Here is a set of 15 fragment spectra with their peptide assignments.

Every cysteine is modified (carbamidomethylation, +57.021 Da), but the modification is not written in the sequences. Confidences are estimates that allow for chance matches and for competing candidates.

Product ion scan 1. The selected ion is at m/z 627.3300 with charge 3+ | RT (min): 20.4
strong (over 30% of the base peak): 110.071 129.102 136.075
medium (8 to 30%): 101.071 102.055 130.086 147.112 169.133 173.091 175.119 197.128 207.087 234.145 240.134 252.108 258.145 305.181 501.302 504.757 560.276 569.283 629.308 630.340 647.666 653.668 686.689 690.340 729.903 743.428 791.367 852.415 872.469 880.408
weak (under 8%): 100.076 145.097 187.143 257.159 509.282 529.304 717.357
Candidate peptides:
  RKEESSYKEIEPVASK	very high, 99%
Backbone bonds with an ion: 9 of 15
Order not fixed by the main ion series: R1-S6, P12-V13
Annotated peaks: 129.102: y1-H2O+ | 136.075: immonium Y | 501.302: y5+ | 147.112: y1+ | 130.086: y1-NH3+ | 872.469: y8+ | 234.145: y2+ | 305.181: y3+ | 504.757: b8++ | 569.283: b9++ | 880.408: b7+ | 240.134: KE-H2O internal | 852.415: a7+ | 560.276: b9-H2O++ | 258.145: KE internal | 197.128: PV internal | 690.340: b11++ | 102.055: immonium E | 630.340: y6+ | 743.428: y7+ | 169.133: PV-CO internal | 717.357: b6+

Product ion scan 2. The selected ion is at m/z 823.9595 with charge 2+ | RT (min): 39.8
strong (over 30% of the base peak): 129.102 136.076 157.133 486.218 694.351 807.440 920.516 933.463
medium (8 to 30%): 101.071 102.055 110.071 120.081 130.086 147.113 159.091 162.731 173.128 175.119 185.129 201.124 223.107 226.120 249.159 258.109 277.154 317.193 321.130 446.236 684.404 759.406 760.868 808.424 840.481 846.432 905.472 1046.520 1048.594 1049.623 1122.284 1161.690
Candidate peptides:
  LDQELKLIGEYGLR	high, 90%
Backbone bonds with an ion: 5 of 13
Order not fixed by the main ion series: L1-E4, L5-K6, G9-L13
Annotated peaks: 136.076: immonium Y | 807.440: y7+ | 920.516: y8+ | 694.351: y6+ | 486.218: b4+ | 101.071: immonium Q | 175.119: y1+ | 1161.690: y10+ | 201.124: a2+ | 102.055: immonium E | 840.481: b7+

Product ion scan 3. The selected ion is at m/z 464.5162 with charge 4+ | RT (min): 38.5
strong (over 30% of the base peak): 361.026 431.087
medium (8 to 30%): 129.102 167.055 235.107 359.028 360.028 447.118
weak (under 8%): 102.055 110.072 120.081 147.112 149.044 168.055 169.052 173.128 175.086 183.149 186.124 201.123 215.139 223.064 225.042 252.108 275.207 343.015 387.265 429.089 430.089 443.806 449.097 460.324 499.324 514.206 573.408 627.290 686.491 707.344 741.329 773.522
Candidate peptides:
  DFNHINVELSLLGKKK	very high, 99%
Backbone bonds with an ion: 10 of 15
Order not fixed by the main ion series: D1-H4, V7-E8, G13-K14
Annotated peaks: 235.107: a2+ | 129.102: y1-H2O+ | 120.081: immonium F | 460.324: y4+ | 573.408: y5+ | 627.290: b5+ | 773.522: y7+ | 102.055: immonium E | 110.072: immonium H | 741.329: b6+ | 686.491: y6+ | 387.265: y7++ | 514.206: b4+ | 443.806: y8++ | 499.324: y9-H2O++ | 147.112: y1+ | 275.207: y2+

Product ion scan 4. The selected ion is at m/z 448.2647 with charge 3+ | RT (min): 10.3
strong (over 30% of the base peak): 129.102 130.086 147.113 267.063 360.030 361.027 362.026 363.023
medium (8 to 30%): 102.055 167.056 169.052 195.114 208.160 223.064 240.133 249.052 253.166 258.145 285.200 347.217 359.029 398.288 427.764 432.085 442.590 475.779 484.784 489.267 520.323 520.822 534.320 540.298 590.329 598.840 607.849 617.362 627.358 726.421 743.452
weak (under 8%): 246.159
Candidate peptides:
  LRKQAEKNVEK	very high, 99%
Backbone bonds with an ion: 6 of 10
Order not fixed by the main ion series: L1-K3, Q4-E6
Annotated peaks: 129.102: y1-H2O+ | 130.086: y1-NH3+ | 147.113: y1+ | 598.840: b10++ | 534.320: b9++ | 475.779: b8-H2O++ | 442.590: p-NH3+++ | 258.145: y2-H2O+ | 484.784: b8++ | 427.764: b7++ | 726.421: b6+ | 590.329: b10-NH3++ | 398.288: b3+ | 617.362: y5+ | 489.267: y4+ | 102.055: immonium E | 253.166: b2-NH3+

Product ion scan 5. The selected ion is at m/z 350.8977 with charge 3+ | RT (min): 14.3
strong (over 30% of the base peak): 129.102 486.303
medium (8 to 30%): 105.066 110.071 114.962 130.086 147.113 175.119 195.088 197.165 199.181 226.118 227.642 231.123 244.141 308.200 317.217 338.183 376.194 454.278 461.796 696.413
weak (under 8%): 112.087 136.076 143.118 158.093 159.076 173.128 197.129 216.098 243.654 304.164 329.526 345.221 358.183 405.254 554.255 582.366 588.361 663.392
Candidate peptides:
  KLLNKHGIK	very high, 99%
Backbone bonds with an ion: 7 of 8
Order not fixed by the main ion series: G7-I8
Annotated peaks: 129.102: y1-H2O+ | 110.071: immonium H | 130.086: y1-NH3+ | 147.113: y1+ | 454.278: y4+ | 317.217: y3+ | 696.413: y6+ | 461.796: y8++ | 308.200: y8+++ | 227.642: y4++ | 405.254: y7++ | 345.221: p-NH3+++ | 582.366: y5+

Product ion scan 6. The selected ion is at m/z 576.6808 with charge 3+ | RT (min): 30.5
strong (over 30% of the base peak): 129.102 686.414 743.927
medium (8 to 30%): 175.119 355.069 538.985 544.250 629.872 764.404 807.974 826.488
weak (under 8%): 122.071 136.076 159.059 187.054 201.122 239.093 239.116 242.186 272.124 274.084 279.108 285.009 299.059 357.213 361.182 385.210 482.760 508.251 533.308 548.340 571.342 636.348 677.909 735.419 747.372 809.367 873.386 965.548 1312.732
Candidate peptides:
  LKDLYIRPNIAQKR	very high, 99%
Backbone bonds with an ion: 7 of 13
Order not fixed by the main ion series: I6-R7, P8-K13
Annotated peaks: 743.927: y12++ | 686.414: y11++ | 629.872: y10++ | 175.119: y1+ | 538.985: y13+++ | 826.488: y7+ | 807.974: y13++ | 735.419: y12-NH3++ | 136.076: immonium Y | 548.340: y9++ | 242.186: b2+ | 357.213: b3+

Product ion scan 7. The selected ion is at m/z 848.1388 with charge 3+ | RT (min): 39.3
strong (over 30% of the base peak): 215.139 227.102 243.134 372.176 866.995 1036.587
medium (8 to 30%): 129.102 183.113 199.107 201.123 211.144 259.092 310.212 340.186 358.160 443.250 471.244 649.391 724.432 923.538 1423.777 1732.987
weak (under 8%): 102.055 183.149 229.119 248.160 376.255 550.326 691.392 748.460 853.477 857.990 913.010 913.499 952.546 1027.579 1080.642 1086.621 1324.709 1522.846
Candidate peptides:
  IEEVPELPLVVEDKVEGYKKTK	very high, 99%
Backbone bonds with an ion: 14 of 21
Order not fixed by the main ion series: I1-E2, P5-E6, P8-L9, E12-D13, G17-K19, T21-K22
Annotated peaks: 243.134: b2+ | 372.176: b3+ | 1036.587: y18++ | 215.139: a2+ | 227.102: PE internal | 866.995: y15++ | 340.186: PEL internal | 923.538: y16++ | 259.092: EE internal | 443.250: a4+ | 471.244: b4+ | 1423.777: y12+ | 201.123: EV-CO internal | 129.102: y1-H2O+ | 649.391: PELPLV internal | 358.160: EEV internal | 211.144: LP internal | 1732.987: y15+ | 199.107: PE-CO internal | 310.212: PLV internal | 724.432: y6+ | 376.255: y3+ | 1027.579: y18-H2O++ | 1080.642: y9+ | 1324.709: y11+ | 183.149: LP-CO internal | 248.160: y2+ | 853.477: y7+ | 550.326: PELPL internal | 952.546: y8+ | 102.055: immonium E | 857.990: y15-H2O++ | 229.119: EV internal | 1522.846: y13+

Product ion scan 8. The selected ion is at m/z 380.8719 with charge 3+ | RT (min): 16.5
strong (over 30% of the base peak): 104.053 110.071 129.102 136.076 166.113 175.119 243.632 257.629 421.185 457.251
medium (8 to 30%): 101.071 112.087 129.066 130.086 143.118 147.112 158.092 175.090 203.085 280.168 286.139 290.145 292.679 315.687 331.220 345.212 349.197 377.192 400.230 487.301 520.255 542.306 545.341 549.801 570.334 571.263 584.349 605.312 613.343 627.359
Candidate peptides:
  RGYHGLGPQR	very high, 99%
Backbone bonds with an ion: 6 of 9
Order not fixed by the main ion series: R1-Y3, P8-Q9
Annotated peaks: 175.119: y1+ | 136.076: immonium Y | 110.071: immonium H | 457.251: y4+ | 257.629: b4++ | 101.071: immonium Q | 377.192: b3+ | 286.139: b5++ | 349.197: a3+ | 627.359: y6+ | 570.334: y5+ | 400.230: y3+ | 112.087: immonium R-NH3 | 158.092: y1-NH3+

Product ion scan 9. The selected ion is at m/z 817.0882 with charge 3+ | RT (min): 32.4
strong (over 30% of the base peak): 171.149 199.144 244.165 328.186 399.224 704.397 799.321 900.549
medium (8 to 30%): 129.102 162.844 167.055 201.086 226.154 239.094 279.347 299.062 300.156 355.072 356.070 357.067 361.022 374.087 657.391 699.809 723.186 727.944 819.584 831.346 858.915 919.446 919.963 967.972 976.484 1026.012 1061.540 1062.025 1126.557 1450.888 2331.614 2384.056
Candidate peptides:
  VVEAVNSDSDSEFGIPKKTTTPK	high, 90%
Backbone bonds with an ion: 6 of 22
Order not fixed by the main ion series: N6-I15, P16-T21, P22-K23
Annotated peaks: 171.149: a2+ | 199.144: b2+ | 900.549: y8+ | 399.224: b4+ | 328.186: b3+ | 244.165: y2+ | 976.484: y18++ | 129.102: y1-H2O+ | 1061.540: y20++ | 657.391: y6-H2O+ | 300.156: VEA internal | 967.972: y18-NH3++ | 1026.012: y19++ | 226.154: y2-H2O+ | 201.086: EA internal

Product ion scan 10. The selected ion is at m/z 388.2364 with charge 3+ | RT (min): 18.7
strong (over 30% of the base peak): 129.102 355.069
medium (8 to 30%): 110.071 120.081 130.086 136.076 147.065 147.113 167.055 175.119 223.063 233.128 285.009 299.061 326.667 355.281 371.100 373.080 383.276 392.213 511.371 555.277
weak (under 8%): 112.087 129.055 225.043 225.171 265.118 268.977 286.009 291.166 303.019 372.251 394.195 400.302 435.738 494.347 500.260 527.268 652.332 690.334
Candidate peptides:
  RLLKPYTGSK	very high, 99%
Backbone bonds with an ion: 6 of 9
Order not fixed by the main ion series: R1-L3, G8-S9
Annotated peaks: 129.102: y1-H2O+ | 136.076: immonium Y | 511.371: b4+ | 392.213: y4+ | 355.281: a3+ | 147.113: y1+ | 383.276: b3+ | 555.277: y5+ | 130.086: y1-NH3+ | 326.667: y6++ | 652.332: y6+ | 291.166: y3+ | 112.087: immonium R-NH3 | 494.347: b4-NH3+

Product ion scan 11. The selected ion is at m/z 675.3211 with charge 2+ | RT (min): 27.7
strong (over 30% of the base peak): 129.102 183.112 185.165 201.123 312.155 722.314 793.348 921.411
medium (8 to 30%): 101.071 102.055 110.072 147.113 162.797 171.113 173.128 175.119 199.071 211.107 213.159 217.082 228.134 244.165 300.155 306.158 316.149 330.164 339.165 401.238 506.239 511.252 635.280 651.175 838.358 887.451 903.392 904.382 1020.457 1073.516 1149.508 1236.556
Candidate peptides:
  LSEVQASEAEMR	very high, 99%
Backbone bonds with an ion: 10 of 11
Order not fixed by the main ion series: A9-E10
Annotated peaks: 793.348: y7+ | 921.411: y8+ | 722.314: y6+ | 312.155: b3-H2O+ | 183.112: b2-H2O+ | 201.123: b2+ | 904.382: y8-NH3+ | 175.119: y1+ | 102.055: immonium E | 330.164: b3+ | 506.239: y4+ | 306.158: y2+ | 228.134: VQ internal | 903.392: y8-H2O+ | 217.082: SE internal | 173.128: a2+ | 1236.556: y11+ | 101.071: immonium Q | 199.071: SE-H2O internal | 635.280: y5+ | 1149.508: y10+ | 316.149: SEV internal

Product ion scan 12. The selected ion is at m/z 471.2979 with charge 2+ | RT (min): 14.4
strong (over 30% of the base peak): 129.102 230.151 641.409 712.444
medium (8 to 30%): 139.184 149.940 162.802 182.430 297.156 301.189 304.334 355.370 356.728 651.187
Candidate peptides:
  TKAPKIQR	high, 90%
Backbone bonds with an ion: 2 of 7
Order not fixed by the main ion series: T1-K2, P4-R8
Annotated peaks: 641.409: y5+ | 712.444: y6+ | 230.151: b2+ | 301.189: b3+ | 356.728: y6++

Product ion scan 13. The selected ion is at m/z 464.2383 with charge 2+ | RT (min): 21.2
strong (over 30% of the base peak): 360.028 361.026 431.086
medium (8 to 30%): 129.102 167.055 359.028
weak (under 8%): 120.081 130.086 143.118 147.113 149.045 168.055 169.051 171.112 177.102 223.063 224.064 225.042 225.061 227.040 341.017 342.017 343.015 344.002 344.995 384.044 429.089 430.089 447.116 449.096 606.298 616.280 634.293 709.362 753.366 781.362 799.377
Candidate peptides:
  GFREGSFK	high, 90%
Backbone bonds with an ion: 2 of 7
Order not fixed by the main ion series: G1-S6
Annotated peaks: 129.102: y1-H2O+ | 130.086: y1-NH3+ | 753.366: a7+ | 120.081: immonium F | 147.113: y1+ | 634.293: b6+ | 781.362: b7+ | 606.298: a6+ | 616.280: b6-H2O+ | 177.102: a2+

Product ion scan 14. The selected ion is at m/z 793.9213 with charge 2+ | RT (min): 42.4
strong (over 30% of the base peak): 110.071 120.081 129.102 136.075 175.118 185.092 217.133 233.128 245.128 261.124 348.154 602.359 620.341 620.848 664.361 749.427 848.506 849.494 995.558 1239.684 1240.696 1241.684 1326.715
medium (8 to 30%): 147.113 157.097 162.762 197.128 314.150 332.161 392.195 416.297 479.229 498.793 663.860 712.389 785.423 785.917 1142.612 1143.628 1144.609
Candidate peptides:
  YPSPFFVFGEKIR	very high, 99%
Backbone bonds with an ion: 8 of 12
Order not fixed by the main ion series: P4-F5, F6-V7, G9-E10, K11-I12
Annotated peaks: 136.075: immonium Y | 749.427: y6+ | 620.848: y10++ M+1 | 1240.696: y10+ M+1 | 1239.684: y10+ | 1326.715: y11+ | 233.128: a2+ | 620.341: y10++ | 261.124: b2+ | 995.558: y8+ | 175.118: y1+ | 602.359: y5+ | 217.133: PF-CO internal | 120.081: immonium F | 348.154: b3+ | 245.128: PF internal | 185.092: PS internal | 664.361: y11++ M+1 | 712.389: y12++ | 392.195: PFF internal | 663.860: y11++ | 314.150: SPF-H2O internal | 416.297: y3+ | 157.097: PS-CO internal | 479.229: SPFF internal | 332.161: SPF internal

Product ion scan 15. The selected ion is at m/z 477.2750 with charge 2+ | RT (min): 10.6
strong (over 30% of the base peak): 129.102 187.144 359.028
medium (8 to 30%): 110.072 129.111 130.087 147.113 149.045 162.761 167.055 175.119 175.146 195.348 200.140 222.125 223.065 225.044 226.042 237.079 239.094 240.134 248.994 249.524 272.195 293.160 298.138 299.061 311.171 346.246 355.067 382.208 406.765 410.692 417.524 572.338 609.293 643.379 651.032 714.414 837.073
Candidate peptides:
  (-17.03)-QKAAPEAKK	very high, 99%
Backbone bonds with an ion: 5 of 8
Order not fixed by the main ion series: Q1-K2, P5-E6, A7-K8
Annotated peaks: 129.102: y1-H2O+ | 572.338: y5+ | 147.113: y1+ | 240.134: b2+ | 643.379: y6+ | 293.160: b3-H2O+ | 714.414: y7+ | 222.125: b2-H2O+ | 311.171: b3+ | 130.087: y1-NH3+ | 298.138: APE internal | 346.246: y3+ | 382.208: b4+

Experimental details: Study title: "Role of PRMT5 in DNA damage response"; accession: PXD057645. Sample: Homo sapiens. The study examines PRMT5, a symmetric arginine dimethyltransferase, and its interacting nuclear and mitochondrial proteins in human cells, and evaluates arginine methylation of these partners. Experimental condition: treatment: untreated. Protease used: trypsin. For these measurements the instrument was Orbitrap Exploris 240 and fragmentation was done by HCD.